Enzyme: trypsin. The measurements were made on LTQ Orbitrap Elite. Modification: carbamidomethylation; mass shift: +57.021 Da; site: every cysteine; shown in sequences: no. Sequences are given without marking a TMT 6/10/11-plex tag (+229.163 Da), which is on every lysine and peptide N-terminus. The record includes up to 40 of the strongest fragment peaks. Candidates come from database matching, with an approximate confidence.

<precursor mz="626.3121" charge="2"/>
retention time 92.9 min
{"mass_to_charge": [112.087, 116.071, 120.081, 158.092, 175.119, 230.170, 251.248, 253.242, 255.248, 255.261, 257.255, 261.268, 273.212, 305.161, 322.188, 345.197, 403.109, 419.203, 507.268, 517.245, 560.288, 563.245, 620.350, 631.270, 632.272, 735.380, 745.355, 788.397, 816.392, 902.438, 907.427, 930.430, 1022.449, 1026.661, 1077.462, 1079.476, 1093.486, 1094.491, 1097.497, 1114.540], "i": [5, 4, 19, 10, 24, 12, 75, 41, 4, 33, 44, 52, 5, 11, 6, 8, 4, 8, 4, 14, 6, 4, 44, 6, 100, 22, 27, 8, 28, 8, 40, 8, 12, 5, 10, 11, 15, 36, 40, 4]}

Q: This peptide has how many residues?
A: Residue count: 9.

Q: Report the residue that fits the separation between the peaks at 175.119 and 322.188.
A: A gap of 147.069 fits phenylalanine (F), residue mass 147.068.

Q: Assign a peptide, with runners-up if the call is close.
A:
- DGDDIANFR (prob. 99%)

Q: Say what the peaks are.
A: 112.087 is imm R-NH3, 120.081 is imm F, 158.092 is y1-NH3, 175.119 is y1, 230.170 is whole tag, 305.161 is y2-NH3, 322.188 is y2, 345.197 is b1, 419.203 is y3-NH3, 507.268 is y4, 517.245 is b3, 620.350 is y5, 632.272 is b4, 735.380 is y6, 745.355 is b5, 788.397 is a6, 816.392 is b6, 902.438 is a7, 907.427 is y8, 930.430 is b7

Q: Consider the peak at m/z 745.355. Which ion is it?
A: Ion b5 is the peak at m/z 745.355: the first 5 residues (DGDDI), charge 1+.

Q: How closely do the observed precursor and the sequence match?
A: The computed m/z is 626.3120; the error is therefore +0.2 ppm.